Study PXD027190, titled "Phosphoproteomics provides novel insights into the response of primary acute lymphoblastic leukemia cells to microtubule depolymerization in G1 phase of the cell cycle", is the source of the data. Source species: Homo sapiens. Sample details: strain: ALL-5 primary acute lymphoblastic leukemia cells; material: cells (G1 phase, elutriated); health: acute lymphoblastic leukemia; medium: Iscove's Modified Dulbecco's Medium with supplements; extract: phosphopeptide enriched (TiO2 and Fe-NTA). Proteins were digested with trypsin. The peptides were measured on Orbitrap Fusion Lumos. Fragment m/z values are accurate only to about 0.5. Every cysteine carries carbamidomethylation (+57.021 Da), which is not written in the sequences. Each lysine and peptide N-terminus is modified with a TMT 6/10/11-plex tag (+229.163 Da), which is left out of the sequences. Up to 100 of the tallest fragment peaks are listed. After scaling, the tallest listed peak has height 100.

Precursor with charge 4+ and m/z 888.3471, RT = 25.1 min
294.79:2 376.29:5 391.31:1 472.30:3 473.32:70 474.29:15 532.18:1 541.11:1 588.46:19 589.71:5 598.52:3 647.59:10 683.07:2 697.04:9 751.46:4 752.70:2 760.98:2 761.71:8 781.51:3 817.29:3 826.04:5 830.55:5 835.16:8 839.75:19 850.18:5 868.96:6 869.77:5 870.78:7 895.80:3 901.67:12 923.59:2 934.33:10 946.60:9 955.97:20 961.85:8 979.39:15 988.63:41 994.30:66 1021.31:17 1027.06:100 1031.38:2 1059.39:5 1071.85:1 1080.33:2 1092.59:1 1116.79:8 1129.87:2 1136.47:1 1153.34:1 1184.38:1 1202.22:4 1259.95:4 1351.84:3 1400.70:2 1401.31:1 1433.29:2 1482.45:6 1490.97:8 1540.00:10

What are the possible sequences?
- HNQGDS[Phospho]DDDVEETHPMDGNDS[Phospho]DYDPK, highly likely, 90%
- HNQGDS[Phospho]DDDVEETHPMDGNDSDY[Phospho]DPK, less likely, 10%
Same sequence; the site is what is uncertain.

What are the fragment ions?
376.29	y1
473.32	y2
588.46	y3
751.46	y4
781.51	b5
589.71	b8(2+)
697.04	b10(2+)
761.71	b11(2+)
826.04	b12(2+)
1116.79	b17(2+)
1202.22	b19(2+)
934.33	b22(3+)
988.63	b23(3+)
1540.00	b24(2+)
1027.06	b24(3+)
598.52	b9-98(2+)
1351.84	b22-98(2+)
1433.29	b23-98(2+)
955.97	b23-98(3+)
1490.97	b24-98(2+)
994.30	b24-98(3+)
647.59	b9(2+) or b10-98(2+)
901.67	b22-98(3+) or y14-98(2+)
474.29	y2+i